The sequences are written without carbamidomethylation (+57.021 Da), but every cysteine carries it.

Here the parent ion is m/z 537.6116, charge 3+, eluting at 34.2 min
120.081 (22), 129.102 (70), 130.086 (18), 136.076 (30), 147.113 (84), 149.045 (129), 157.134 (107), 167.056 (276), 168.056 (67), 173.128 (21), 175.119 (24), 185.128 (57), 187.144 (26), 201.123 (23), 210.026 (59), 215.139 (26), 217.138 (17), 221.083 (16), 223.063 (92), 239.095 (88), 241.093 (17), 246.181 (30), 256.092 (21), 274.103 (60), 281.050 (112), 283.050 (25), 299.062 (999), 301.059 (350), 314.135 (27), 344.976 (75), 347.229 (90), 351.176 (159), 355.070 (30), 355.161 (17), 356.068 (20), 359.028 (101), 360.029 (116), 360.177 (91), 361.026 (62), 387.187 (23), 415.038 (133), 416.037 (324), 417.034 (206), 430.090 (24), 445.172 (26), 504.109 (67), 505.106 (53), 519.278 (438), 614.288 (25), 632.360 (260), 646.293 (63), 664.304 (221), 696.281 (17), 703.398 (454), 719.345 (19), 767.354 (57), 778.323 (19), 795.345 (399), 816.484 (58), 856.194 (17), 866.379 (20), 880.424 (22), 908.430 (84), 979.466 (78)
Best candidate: VNHPSEMIAIGDTVK [secure]
Mods: none
Elemental formula: C69H115N19O23S
Calculated monoisotopic mass: 1609.8134 Da
Residues whose order the peaks leave open: V1-H3, P4-E6, G11-D12
Identified fragments:
703.398,y7
519.278,y5
795.345,b7
632.360,y6
664.304,b6
351.176,b3
347.229,y3
147.113,y1
908.430,b8
979.466,b9
129.102,y1-H2O
646.293,b6-H2O
274.103,GDT internal
816.484,y8
767.354,a7
246.181,y2
314.135,PSE internal
445.172,PSEM internal
387.187,IGDT internal
256.092,GDT-H2O internal
778.323,b7-NH3
130.086,y1-NH3

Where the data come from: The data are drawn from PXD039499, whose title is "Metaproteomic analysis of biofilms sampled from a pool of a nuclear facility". The sample: organism: biofilm bacterial community (Sphingomonas, Caulobacter, Acidovorax); material: biofilm scraped from pool wall; setting: storage pool for radioactive materials in a nuclear facility. Digestion was done with trypsin. What were the spectra measured on? Q Exactive HF.